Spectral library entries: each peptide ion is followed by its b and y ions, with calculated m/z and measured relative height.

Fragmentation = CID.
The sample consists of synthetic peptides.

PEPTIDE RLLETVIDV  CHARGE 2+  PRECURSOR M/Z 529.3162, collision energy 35
233.1132:33% y2, 256.6632:1% b4++, 270.1924:1% b2,
346.1973:17% y3, 356.7213:7% b6++, 383.2765:2% b3,
413.2633:30% b7++, 445.2657:3% y4, 470.7767:100% b8++,
546.3134:2% y5, 613.3668:5% b5, 675.3560:1% y6,
712.4352:36% b6, 788.4400:1% y7, 825.5193:71% b7,
901.5240:1% y8, 940.5462:38% b8

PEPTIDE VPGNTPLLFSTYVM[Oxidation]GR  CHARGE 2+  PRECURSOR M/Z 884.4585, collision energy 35
254.1499:1% b3, 368.1928:4% b4, 379.1758:4% y3,
469.2405:13% b5, 478.2442:4% y4, 545.2735:1% y9++,
566.2933:1% b6, 601.8156:1% y10++, 641.3076:8% y5,
650.3419:6% y11++, 679.3774:5% b7, 700.8658:2% y12++,
742.3552:9% y6, 757.8872:1% y13++, 786.3979:1% y14++,
792.4614:10% b8, 829.3873:38% y7, 939.5298:8% b9,
976.4557:51% y8, 1026.5619:5% b10, 1089.5398:20% y9,
1127.6095:1% b11, 1202.6238:5% y10, 1290.6729:3% b12,
1299.6765:100% y11, 1389.7413:4% b13, 1400.7242:10% y12,
1514.7672:2% y13, 1536.7767:2% b14, 1571.7887:8% y14,
1593.7981:1% b15, 1668.8414:1% y15

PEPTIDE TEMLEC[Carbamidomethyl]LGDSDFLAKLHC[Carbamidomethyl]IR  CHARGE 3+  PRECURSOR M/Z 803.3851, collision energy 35
231.0975:3% b2, 288.2030:1% y2, 293.1499:1% y4++,
349.6920:1% y5++, 362.1380:11% b3, 448.2337:4% y3,
449.2580:2% y7++, 475.2221:7% b4, 505.8000:3% y8++,
579.3342:6% y9++, 585.2926:8% y4, 604.2647:7% b5,
680.3637:15% y11++, 698.3766:11% y5, 737.8772:13% y12++,
764.2953:20% b6, 766.3879:100% y13++, 822.9299:30% y14++,
826.4716:10% y6, 877.3794:12% b7, 897.5087:6% y7,
902.9453:81% y15++, 912.4313:33% b16++, 934.4009:2% b8,
967.4666:95% y16++, 980.9608:5% b17++, 1010.5928:3% y8,
1024.0087:57% y17++, 1049.4279:5% b9, 1157.6613:4% y9,
1251.4868:2% b11, 1272.6881:1% y10, 1398.5552:1% b12,
1474.7471:1% y12, 1511.6393:1% b13, 1531.7686:1% y13,
1582.6764:1% b14

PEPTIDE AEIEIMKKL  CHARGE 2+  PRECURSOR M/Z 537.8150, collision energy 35
201.0870:24% b2, 260.1698:24% y4++, 260.1969:24% y2,
314.1711:10% b3, 316.7118:1% y5++, 381.2331:7% y6++,
388.2918:18% y3, 408.2202:20% b7++, 437.7751:100% y7++,
443.2137:23% b4, 472.2677:71% b8++, 502.2964:21% y8++,
519.3323:75% y4, 556.2977:12% b5, 632.4164:32% y5,
687.3382:14% b6, 761.4590:34% y6, 815.4332:8% b7,
874.5430:26% y7, 943.5281:15% b8, 1003.5856:1% y8

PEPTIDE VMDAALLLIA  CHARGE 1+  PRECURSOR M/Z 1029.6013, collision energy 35
316.2231:1% y3, 346.1431:1% b3, 429.3072:1% y4,
488.2173:1% b5, 542.3912:1% y5, 601.3014:2% b6,
613.4283:1% y6, 684.4655:2% y7, 714.3855:8% b7,
799.4924:3% y8, 827.4695:61% b8, 930.5328:1% y9,
940.5536:100% b9

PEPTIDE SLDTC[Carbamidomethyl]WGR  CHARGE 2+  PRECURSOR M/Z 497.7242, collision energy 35
175.1190:1% y1, 201.1234:25% b2, 232.1404:7% y2,
289.6288:1% y4++, 316.1503:11% b3, 340.1527:1% y5++,
397.6661:8% y6++, 417.1980:10% b4, 418.2197:18% y3,
454.2082:4% y7++, 577.2286:7% b5, 578.2504:16% y4,
679.2980:23% y5, 763.3079:4% b6, 794.3250:100% y6,
820.3294:1% b7, 907.4091:1% y7

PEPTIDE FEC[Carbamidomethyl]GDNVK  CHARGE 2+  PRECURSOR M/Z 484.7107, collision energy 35
147.1128:1% y1, 238.1292:1% y4++, 246.1812:1% y2,
277.1183:36% b2, 346.6552:10% y6++, 360.2242:3% y3,
411.1765:2% y7++, 437.1489:12% b3, 494.1704:1% b4,
532.2725:21% y5, 609.1973:2% b5, 692.3032:100% y6,
723.2403:1% b6, 821.3458:6% y7, 822.3087:4% b7

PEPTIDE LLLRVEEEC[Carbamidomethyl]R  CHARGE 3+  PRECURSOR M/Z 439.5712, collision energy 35
175.1190:1% y1, 227.1754:15% b2, 232.5997:1% y3++,
248.6839:1% b4++, 297.1210:1% y4++, 298.2181:1% b5++,
335.1496:1% y2, 340.2595:1% b3, 361.6423:1% y5++,
362.7394:3% b6++, 411.1765:2% y6++, 427.2607:1% b7++,
464.1922:2% y3, 489.2271:5% y7++, 491.7820:1% b8++,
496.3606:1% b4, 545.7691:100% y8++, 571.7974:1% b9++,
593.2348:4% y4, 595.4290:1% b5, 602.3112:21% y9++,
722.2774:1% y5, 724.4716:1% b6, 821.3458:1% y6,
853.5142:1% b7

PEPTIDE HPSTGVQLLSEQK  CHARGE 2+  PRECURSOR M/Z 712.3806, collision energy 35
235.1190:38% b2, 275.1714:5% y2, 290.1479:1% b6++,
322.1510:1% b3, 354.1772:1% b7++, 359.2107:1% y6++,
404.2140:1% y3, 410.7192:1% b8++, 423.1987:1% b4,
423.2400:1% y7++, 467.2613:1% b9++, 480.2201:1% b5,
491.2460:10% y4, 501.2849:1% y9++, 575.2986:1% b11++,
579.2885:3% b6, 595.3248:1% y11++, 604.3301:7% y5,
643.8512:100% y12++, 707.3471:1% b7, 717.4141:2% y6,
820.4312:4% b8, 845.4727:5% y7, 933.5153:8% b9,
944.5411:2% y8, 1001.5626:5% y9, 1020.5472:2% b10,
1102.6102:11% y10, 1149.5898:5% b11, 1189.6423:70% y11,
1277.6484:3% b12, 1286.6951:9% y12

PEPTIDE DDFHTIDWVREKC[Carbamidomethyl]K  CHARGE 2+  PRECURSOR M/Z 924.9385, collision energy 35
307.1435:5% y2, 378.1296:1% b3, 435.2384:4% y3,
515.1885:9% b4, 564.2810:5% y4, 565.2511:3% b9++,
616.2361:11% b5, 617.3240:3% y9++, 643.3016:3% b10++,
667.8479:7% y10++, 707.8229:7% b11++, 720.3821:20% y5,
729.3203:8% b6, 736.3774:18% y11++, 771.8704:9% b12++,
809.9116:100% y12++, 819.4506:11% y6, 844.3472:43% b7,
851.8857:32% b13++, 867.4250:52% y13++, 1005.5298:71% y7,
1030.4265:5% b8, 1120.5568:26% y8, 1129.4949:6% b9,
1233.6409:15% y9, 1285.5961:5% b10, 1334.6885:18% y10,
1414.6385:7% b11, 1471.7474:2% y11, 1542.7335:17% b12,
1702.7642:1% b13

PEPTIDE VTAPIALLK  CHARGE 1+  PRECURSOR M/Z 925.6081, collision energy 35
260.1969:1% y2, 272.1605:1% b3, 369.2133:3% b4,
373.2809:11% y3, 444.3181:24% y4, 482.2973:3% b5,
553.3344:12% b6, 557.4021:2% y5, 654.4549:100% y6,
666.4185:28% b7, 725.4920:38% y7, 779.5026:25% b8,
826.5397:6% y8